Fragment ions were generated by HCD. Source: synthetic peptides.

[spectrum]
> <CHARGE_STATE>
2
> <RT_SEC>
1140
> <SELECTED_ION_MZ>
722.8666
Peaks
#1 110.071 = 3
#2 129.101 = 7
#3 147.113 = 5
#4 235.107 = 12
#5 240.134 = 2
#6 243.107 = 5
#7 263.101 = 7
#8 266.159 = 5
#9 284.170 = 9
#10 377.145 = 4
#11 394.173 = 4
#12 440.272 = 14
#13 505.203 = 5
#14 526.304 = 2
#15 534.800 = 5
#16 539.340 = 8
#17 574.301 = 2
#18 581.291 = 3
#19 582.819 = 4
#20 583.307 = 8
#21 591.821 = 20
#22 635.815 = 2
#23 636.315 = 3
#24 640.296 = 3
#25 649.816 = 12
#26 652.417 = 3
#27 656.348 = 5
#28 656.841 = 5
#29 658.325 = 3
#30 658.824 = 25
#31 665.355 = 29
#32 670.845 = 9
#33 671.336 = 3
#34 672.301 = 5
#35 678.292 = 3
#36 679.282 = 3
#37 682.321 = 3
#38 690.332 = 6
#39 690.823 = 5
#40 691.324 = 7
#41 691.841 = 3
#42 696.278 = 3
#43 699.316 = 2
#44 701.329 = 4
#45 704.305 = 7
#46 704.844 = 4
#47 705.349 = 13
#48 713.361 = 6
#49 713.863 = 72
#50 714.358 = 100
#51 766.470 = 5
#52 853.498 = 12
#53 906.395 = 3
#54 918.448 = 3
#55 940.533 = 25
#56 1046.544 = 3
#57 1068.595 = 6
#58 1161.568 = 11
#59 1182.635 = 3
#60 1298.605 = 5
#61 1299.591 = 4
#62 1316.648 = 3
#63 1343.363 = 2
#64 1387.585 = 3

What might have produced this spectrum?
DFNQSSNLVRHK
Confidence: confident, 99%

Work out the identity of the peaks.
m/z 110.071: imm(H)
m/z 129.101: y1-H2O
m/z 147.113: y1
m/z 235.107: a2
m/z 243.107: NQ internal
m/z 263.101: b2
m/z 266.159: y2-H2O
m/z 284.170: y2
m/z 377.145: b3
m/z 440.272: y3
m/z 505.203: b4
m/z 534.800: y9^2
m/z 539.340: y4
m/z 581.291: b10^2
m/z 582.819: y10-H2O^2
m/z 583.307: y10-NH3^2
m/z 591.821: y10^2
m/z 649.816: b11^2
m/z 652.417: y5
m/z 656.348: y11-H2O^2
m/z 656.841: y11-NH3^2
m/z 665.355: y11^2
m/z 713.863: precursor-H2O^2
m/z 714.358: precursor-NH3^2
m/z 766.470: y6
m/z 853.498: y7
m/z 906.395: b8
m/z 940.533: y8
m/z 1068.595: y9
m/z 1161.568: b10
m/z 1182.635: y10
m/z 1298.605: b11